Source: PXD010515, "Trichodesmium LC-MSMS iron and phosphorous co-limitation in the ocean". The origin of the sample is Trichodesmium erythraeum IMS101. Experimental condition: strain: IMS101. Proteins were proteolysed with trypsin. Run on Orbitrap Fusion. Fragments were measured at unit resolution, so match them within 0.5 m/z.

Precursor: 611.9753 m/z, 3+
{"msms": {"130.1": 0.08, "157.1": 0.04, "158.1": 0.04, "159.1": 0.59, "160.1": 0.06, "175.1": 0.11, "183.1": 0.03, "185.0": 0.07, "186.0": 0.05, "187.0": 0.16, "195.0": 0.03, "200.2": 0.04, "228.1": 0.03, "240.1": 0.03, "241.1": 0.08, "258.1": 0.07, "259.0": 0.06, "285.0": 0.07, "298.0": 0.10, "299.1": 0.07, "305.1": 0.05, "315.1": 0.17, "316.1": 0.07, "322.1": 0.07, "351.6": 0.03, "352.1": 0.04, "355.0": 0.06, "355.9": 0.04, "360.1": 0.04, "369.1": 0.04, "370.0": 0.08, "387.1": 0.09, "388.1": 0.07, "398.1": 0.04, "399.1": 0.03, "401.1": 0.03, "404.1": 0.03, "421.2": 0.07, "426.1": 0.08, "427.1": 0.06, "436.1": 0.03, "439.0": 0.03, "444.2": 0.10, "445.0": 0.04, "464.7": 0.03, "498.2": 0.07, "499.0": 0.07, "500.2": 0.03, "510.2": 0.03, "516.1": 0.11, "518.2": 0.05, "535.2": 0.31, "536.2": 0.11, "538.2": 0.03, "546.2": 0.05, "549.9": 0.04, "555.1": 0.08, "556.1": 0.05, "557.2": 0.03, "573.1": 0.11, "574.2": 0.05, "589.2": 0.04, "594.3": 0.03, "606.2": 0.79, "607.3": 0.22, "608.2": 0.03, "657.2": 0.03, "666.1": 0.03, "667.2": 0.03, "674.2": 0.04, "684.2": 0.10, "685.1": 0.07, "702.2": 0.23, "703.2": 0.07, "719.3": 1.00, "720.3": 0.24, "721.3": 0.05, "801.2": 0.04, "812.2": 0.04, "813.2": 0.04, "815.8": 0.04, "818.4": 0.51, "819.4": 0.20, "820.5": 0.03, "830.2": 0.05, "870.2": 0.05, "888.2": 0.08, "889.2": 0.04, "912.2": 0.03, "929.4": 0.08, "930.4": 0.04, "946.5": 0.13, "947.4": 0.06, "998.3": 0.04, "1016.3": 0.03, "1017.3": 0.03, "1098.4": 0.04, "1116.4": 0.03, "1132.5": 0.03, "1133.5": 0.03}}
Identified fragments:
175.1	y1
322.1	y2
421.2	y3
535.2	y4
606.2	y5
719.3	y6
818.4	y7
946.5	y8
1132.5	y9
187.0	b2
315.1	b3
444.2	b4
573.1	b5
702.2	b6
888.2	b7
1016.3	b8
305.1	y2-NH3
404.1	y3-NH3
589.2	y5-NH3
298.0	b3-NH3
426.1	b4-H2O
555.1	b5-H2O
684.2	b6-H2O
998.3	b8-H2O
159.1	Imm-W
536.2	y4 iso1
574.2	b5 iso1
607.3	y5 iso1
703.2	b6 iso1
720.3	y6 iso1
819.4	y7 iso1
889.2	b7 iso1
947.4	y8 iso1
Top candidate: SVQEEEWQVLANVFR, 99%
Monoisotopic mass: 1832.9057 Da
Explained intensity: 66%
Observed mass: 1832.904 Da
Order taken from the database: S1-V2